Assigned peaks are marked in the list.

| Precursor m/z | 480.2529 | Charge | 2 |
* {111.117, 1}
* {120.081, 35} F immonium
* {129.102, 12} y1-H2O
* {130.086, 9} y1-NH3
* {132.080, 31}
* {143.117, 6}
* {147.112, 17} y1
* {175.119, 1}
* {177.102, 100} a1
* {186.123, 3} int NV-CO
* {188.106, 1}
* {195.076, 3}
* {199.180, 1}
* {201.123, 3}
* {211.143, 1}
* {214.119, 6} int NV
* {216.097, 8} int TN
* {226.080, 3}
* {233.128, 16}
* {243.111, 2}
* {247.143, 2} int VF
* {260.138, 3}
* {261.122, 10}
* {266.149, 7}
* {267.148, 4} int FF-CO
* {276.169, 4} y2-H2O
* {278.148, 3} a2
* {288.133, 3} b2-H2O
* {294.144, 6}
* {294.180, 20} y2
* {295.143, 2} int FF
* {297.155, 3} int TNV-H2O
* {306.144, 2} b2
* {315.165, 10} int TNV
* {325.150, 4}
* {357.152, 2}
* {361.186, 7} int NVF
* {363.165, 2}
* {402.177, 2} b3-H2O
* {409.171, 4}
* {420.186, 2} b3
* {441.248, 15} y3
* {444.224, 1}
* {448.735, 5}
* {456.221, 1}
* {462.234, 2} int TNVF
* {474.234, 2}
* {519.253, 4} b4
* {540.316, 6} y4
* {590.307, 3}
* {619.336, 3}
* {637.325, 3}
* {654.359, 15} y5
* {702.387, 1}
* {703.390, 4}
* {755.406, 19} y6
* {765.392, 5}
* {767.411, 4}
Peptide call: (+57.02)-FTNVFFK - strong
Modified residues: carbamidomethylation on the N-terminus
Formula: C48H66N10O11
Monoisotopic mass: 958.4913 Da
Bond coverage: 6 of 6
Source protein: Polyadenylate-binding protein 1-A (pabpc1A, Q54BM2)
Location: 187-193
Organism: Dictyostelium discoideum
Observed mass: 958.491 Da
Stretches of unproven order: none

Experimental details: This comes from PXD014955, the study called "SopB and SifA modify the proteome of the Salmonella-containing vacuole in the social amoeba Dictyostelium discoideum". The study covers Dictyostelium discoideum and Salmonella enterica subsp. enterica serovar Typhimurium str. 14028S. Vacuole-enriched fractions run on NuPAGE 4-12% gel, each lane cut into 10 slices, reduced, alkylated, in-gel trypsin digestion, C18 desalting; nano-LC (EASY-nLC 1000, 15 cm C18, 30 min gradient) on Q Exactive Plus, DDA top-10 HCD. Sample conditions: fraction: gel slice 4. The proteins were cleaved with trypsin. The spectra were recorded with HCD fragmentation.